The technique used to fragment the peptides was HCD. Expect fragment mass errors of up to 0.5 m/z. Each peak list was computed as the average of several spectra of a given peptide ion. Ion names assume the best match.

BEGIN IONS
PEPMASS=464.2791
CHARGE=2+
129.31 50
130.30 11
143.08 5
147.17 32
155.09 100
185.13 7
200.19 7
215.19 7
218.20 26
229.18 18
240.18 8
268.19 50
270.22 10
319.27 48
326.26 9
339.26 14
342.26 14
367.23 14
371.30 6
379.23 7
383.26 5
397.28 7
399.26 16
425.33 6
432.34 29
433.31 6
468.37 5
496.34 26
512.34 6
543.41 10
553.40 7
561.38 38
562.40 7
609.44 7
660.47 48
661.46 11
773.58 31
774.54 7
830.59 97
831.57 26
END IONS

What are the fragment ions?
155.09 = b2; 830.59 = y8; 268.19 = b3; 319.27 = y3; 660.47 = y6; 561.38 = y5; 147.17 = y1; 773.58 = y7; 432.34 = y4; 831.57 = y8 isotope; 218.20 = y2; 496.34 = b5; 339.26 = a4; 367.23 = b4; 661.46 = y6 isotope; 543.41 = y5-H2O; 240.18 = a3; 562.40 = y5 isotope; 774.54 = y7 isotope; 609.44 = b6; 200.19 = y2-H2O; 433.31 = y4 isotope; 468.37 = a5

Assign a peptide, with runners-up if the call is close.
PGLVEITAK 0.99